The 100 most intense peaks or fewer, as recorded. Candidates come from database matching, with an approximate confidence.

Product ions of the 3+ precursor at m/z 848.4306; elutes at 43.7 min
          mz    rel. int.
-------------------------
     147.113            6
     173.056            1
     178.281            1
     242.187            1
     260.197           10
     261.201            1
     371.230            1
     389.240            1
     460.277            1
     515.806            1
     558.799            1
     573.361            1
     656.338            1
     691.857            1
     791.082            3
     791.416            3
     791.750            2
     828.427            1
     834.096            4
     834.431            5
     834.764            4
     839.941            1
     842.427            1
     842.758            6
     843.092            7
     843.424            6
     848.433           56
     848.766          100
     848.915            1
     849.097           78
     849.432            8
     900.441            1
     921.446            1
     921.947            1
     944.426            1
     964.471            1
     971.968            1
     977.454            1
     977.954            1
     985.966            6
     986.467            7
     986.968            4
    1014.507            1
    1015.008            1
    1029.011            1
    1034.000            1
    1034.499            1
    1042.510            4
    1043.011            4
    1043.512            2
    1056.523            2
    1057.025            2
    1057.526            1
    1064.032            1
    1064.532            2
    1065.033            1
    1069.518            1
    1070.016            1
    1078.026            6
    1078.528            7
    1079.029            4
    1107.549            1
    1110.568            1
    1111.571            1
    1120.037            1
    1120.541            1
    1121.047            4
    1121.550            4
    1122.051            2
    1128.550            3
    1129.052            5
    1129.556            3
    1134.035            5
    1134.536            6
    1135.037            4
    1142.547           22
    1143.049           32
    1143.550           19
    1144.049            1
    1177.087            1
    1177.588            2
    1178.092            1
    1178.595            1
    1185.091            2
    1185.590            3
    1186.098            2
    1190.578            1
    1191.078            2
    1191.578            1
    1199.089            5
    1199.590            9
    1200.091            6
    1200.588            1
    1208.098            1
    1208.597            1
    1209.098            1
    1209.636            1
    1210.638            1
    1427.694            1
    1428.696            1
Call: (+43.01)-ELNVC(+57.02)REQLLEREEEIAELK (good)
Molecular formula: C106H179N31O39S; Monoisotopic mass: 2542.2697 Da; Mass error: +0.1 ppm; Share of listed intensity explained: 87%; Cleavages seen: 9 of 19; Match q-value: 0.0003; Measured neutral mass: 2542.270 Da; Order not shown by the fragments: L2-E7, Q8-E11, R12-E14
What each peak is: 147.11 (y1), 173.06 (b1), 242.19 (y2-H2O), 260.20 (y2), 261.20 (y2 isotope), 371.23 (y3-H2O), 389.24 (y3), 460.28 (y4), 558.80 (y9²⁺), 573.36 (y5), 791.08 (y19³⁺), 791.42 (y19³⁺ isotope), 791.75 (y19³⁺ 2nd isotope), 842.43 (precursor-H2O³⁺), 842.76 (precursor-NH3³⁺), 843.09 (precursor-NH3³⁺ isotope), 843.42 (precursor-NH3³⁺ 2nd isotope), 848.43 (precursor³⁺), 848.77 (precursor³⁺ isotope), 849.10 (precursor³⁺ 2nd isotope), 849.43 (precursor³⁺ 3rd isotope), 921.45 (b14²⁺), 921.95 (b14²⁺ isotope), 944.43 (b7), 977.45 (b15-NH3²⁺), 977.95 (b15-NH3²⁺ isotope), 985.97 (b15²⁺), 986.47 (b15²⁺ isotope), 986.97 (b15²⁺ 2nd isotope), 1014.51 (y16-NH3²⁺), 1015.01 (y16-NH3²⁺ isotope), 1034.00 (b16-NH3²⁺), 1034.50 (b16-NH3²⁺ isotope), 1042.51 (b16²⁺), 1043.01 (b16²⁺ isotope), 1043.51 (b16²⁺ 2nd isotope), 1064.03 (y17-NH3²⁺), 1064.53 (y17-NH3²⁺ isotope), 1065.03 (y17-NH3²⁺ 2nd isotope), 1069.52 (b17-NH3²⁺), 1070.02 (b17-NH3²⁺ isotope), 1078.03 (b17²⁺), 1078.53 (b17²⁺ isotope), 1079.03 (b17²⁺ 2nd isotope), 1134.04 (b18-NH3²⁺), 1134.54 (b18-NH3²⁺ isotope), 1135.04 (b18-NH3²⁺ 2nd isotope), 1142.55 (b18²⁺), 1143.05 (b18²⁺ isotope), 1143.55 (b18²⁺ 2nd isotope), 1144.05 (b18²⁺ 3rd isotope), 1190.58 (b19-NH3²⁺), 1191.08 (b19-NH3²⁺ isotope), 1191.58 (b19-NH3²⁺ 2nd isotope), 1199.09 (b19²⁺), 1199.59 (b19²⁺ isotope), 1200.09 (b19²⁺ 2nd isotope), 1200.59 (b19²⁺ 3rd isotope), 1427.69 (b11), 1428.70 (b11 isotope)

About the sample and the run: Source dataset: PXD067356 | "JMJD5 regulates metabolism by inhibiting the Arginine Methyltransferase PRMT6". The study's record names Homo sapiens and Mus musculus. Experimental condition: genotype: JMJD5 catalytically dead mutant. The digest was prepared with trypsin. Spectra from Orbitrap Fusion Lumos, fragmentation method HCD.